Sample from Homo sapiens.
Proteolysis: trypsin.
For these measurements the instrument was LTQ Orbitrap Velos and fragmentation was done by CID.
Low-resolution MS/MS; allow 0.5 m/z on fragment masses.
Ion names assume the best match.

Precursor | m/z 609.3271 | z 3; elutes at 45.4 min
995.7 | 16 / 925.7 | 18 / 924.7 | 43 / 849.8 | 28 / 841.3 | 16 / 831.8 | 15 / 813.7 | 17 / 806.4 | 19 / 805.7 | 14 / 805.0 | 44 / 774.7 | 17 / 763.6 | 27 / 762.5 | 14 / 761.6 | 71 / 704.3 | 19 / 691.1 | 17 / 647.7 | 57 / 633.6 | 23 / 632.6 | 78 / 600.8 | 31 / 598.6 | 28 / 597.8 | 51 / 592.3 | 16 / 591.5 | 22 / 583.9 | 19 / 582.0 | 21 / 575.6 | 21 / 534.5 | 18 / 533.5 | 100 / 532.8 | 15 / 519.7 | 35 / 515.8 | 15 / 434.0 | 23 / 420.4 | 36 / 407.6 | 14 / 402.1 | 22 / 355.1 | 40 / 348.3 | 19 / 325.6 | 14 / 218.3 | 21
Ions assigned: 218.3 is y2 +AK; 420.4 is y4 +SD; 533.5 is y5 +L; 632.6 is y6 +V; 761.6 is y7 +E; 924.7 is y8 +Y; 995.7 is y9 +A; 849.8 is y15^2+; 597.8 is b10^2+; 647.7 is b11^2+ +V; 704.3 is b12^2+ +L; 805.0 is b14^2+ +SD; 813.7 is b7-18; 831.8 is b7 or b15-18^2+; 534.5 is y5 isotope; 633.6 is y6 isotope; 762.5 is y7 isotope; 925.7 is y8 isotope
Putative IDs:
1. KFKQVAEAYEVLSDAK [0.99]
Modified residues: none | Molecular formula: C83H132N20O26 | Mass error: -1.5 ppm | Matched intensity: 59% | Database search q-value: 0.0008 | Protein match: DnaJ homolog subfamily B member 6 (DNAJB6, O75190) | Residues: 45-60 | Species: Homo sapiens | Neutral mass: 1824.959 Da